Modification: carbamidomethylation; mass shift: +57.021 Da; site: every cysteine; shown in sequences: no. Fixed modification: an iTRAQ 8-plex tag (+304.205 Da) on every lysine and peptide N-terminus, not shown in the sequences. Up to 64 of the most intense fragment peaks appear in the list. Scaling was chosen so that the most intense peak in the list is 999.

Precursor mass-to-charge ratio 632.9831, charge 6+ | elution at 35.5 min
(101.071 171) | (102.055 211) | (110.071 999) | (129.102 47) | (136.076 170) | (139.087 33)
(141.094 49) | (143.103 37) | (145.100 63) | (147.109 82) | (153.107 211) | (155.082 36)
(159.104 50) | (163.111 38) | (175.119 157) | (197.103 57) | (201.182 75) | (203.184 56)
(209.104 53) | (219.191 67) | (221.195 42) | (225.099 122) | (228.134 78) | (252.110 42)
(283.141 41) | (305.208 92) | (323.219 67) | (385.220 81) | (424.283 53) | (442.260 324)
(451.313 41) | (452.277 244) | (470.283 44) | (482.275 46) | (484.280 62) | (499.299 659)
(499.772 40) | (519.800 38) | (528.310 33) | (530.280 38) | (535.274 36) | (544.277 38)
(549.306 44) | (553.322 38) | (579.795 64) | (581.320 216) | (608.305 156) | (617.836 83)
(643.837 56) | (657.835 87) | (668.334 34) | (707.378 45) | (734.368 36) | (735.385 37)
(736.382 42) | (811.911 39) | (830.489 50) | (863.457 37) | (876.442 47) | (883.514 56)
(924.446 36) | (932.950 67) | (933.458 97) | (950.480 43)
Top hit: FEPGQSHAGVVQYSHNQMQEHVDLRDPNIR
Reliability: 0.99
Formula: C156[13C]7H250N51[15N]O51S
Monoisotopic mass: 3791.8493 Da
Matched intensity: 76%
Cleavages seen: 18 of 29
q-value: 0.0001
Precursor neutral mass: 3791.855 Da
Order not fixed by the main ion series: P3-G4, Q12-H15, N16-Q17, M18-E20, L24-D26, P27-I29
Annotated peaks:
(101.071 171) <immonium Q> | (102.055 211) <immonium E> | (110.071 999) <immonium H> | (129.102 47) <?> | (136.076 170) <immonium Y> | (139.087 33) <?>
(141.094 49) <?> | (143.103 37) <?> | (145.100 63) <?> | (147.109 82) <?> | (153.107 211) <?> | (155.082 36) <internal-PG>
(159.104 50) <?> | (163.111 38) <?> | (175.119 157) <y1> | (197.103 57) <internal-SH-CO> | (201.182 75) <?> | (203.184 56) <?>
(209.104 53) <internal-HA> | (219.191 67) <?> | (221.195 42) <?> | (225.099 122) <internal-SH> | (228.134 78) <internal-VQ> | (252.110 42) <internal-HN>
(283.141 41) <internal-PGQ> | (305.208 92) <?> | (323.219 67) <?> | (385.220 81) <y3-NH3> | (424.283 53) <a1> | (442.260 324) <y7^2+>
(451.313 41) <?> | (452.277 244) <b1> | (470.283 44) <?> | (482.275 46) <y4-NH3> | (484.280 62) <?> | (499.299 659) <y4>
(499.772 40) <y8^2+> | (519.800 38) <?> | (528.310 33) <?> | (530.280 38) <?> | (535.274 36) <b7-H2O^2+> | (544.277 38) <b7^2+>
(549.306 44) <y9^2+> | (553.322 38) <a2> | (579.795 64) <b8^2+> | (581.320 216) <b2> | (608.305 156) <b9^2+> | (617.836 83) <y10^2+>
(643.837 56) <?> | (657.835 87) <b10^2+> | (668.334 34) <?> | (707.378 45) <b11^2+> | (734.368 36) <?> | (735.385 37) <b4>
(736.382 42) <?> | (811.911 39) <y13^2+> | (830.489 50) <?> | (863.457 37) <b5> | (876.442 47) <?> | (883.514 56) <y7>
(924.446 36) <y15-NH3^2+> | (932.950 67) <y15^2+> | (933.458 97) <b6-NH3> | (950.480 43) <b6>

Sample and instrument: The specimen is from Capra hircus. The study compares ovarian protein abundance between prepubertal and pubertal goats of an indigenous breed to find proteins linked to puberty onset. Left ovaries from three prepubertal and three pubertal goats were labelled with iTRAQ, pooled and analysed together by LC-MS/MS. The sample: strain: Anhui white goat; material: ovary; itraq mix: prepubertal and pubertal ovaries. Digest: trypsin. Run on Q Exactive HF.